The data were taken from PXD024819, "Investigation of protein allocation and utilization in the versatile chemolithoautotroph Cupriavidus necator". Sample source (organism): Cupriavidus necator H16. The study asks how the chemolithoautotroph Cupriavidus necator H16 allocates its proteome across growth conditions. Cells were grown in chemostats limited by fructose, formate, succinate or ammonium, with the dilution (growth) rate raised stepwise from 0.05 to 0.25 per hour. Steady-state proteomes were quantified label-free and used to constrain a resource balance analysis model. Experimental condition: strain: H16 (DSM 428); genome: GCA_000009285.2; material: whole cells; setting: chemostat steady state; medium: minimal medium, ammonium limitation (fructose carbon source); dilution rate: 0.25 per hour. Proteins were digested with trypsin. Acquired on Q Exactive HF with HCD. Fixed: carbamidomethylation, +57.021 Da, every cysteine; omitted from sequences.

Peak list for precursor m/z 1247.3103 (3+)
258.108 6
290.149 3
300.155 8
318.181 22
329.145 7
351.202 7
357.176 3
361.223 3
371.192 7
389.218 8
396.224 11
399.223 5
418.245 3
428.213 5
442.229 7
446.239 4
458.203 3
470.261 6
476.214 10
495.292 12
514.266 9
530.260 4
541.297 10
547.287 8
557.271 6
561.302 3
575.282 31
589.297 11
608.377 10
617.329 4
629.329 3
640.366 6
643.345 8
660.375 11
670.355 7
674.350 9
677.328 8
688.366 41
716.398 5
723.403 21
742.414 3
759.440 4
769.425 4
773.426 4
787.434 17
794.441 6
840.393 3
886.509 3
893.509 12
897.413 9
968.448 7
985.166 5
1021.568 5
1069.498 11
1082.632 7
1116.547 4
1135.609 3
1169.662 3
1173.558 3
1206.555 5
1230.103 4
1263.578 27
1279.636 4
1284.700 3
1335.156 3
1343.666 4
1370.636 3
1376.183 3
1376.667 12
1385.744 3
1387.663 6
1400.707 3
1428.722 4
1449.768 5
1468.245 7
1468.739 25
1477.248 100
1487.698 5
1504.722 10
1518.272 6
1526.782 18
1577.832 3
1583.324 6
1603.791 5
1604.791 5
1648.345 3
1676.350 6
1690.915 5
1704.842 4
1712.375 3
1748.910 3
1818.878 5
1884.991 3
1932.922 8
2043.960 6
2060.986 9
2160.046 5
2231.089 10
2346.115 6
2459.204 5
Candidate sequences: {"VFAAGEIVPGLQVLDAVQNNTVQIGHTAGYYYFGK": 0.65, "VFAAGEIVPGLQVLDAVQNNTVQLGHTAGYYYFGK": 0.35}
These differ only by I and L, which have the same mass.
Precursor neutral mass: 3738.909 Da
Peaks accounted for, taking the likeliest candidate: y3 (351.202); y4 (514.266); y5 (677.328); y6 (840.393); y7 (897.413); y8 (968.448); y9 (1069.498); y10 (1206.555); y11 (1263.578); y12 (1376.667); y13 (1504.722); y14 (1603.791); y15 (1704.842); y16 (1818.878); y17 (1932.922); y18 (2060.986); y19 (2160.046); y20 (2231.089); y21 (2346.115); y21^2+ (1173.558); y22 (2459.204); y22^2+ (1230.103); y23^2+ (1279.636); y24^2+ (1343.666); y26^2+ (1428.722); y27^2+ (1477.248); y28^2+ (1526.782); y29^2+ (1583.324); y31^2+ (1676.350); b3 (318.181); b4 (389.218); b5 (446.239); b6 (575.282); b7 (688.366); b8 (787.434); y8-17^2+ (476.214); y13-17 (1487.698); y18-17 (2043.960); y24-17^2+ (1335.156); y27-18^2+ (1468.245); y27-17^2+ (1468.739); y28-17^2+ (1518.272); b6-18 (557.271); b7-18 (670.355); b8-18 (769.425); a4 (361.223); a5 (418.245); a6 (547.287); a7 (660.375); a8 (759.440); int. AGE (258.108); int. FAA (290.149); int. GEI (300.155); int. AAGE (329.145); int. AGEI (371.192); int. PGLQ (396.224); int. GEIV (399.223); int. PGLQV (495.292); int. PGLQVL (608.377); y14 isotope (1604.791)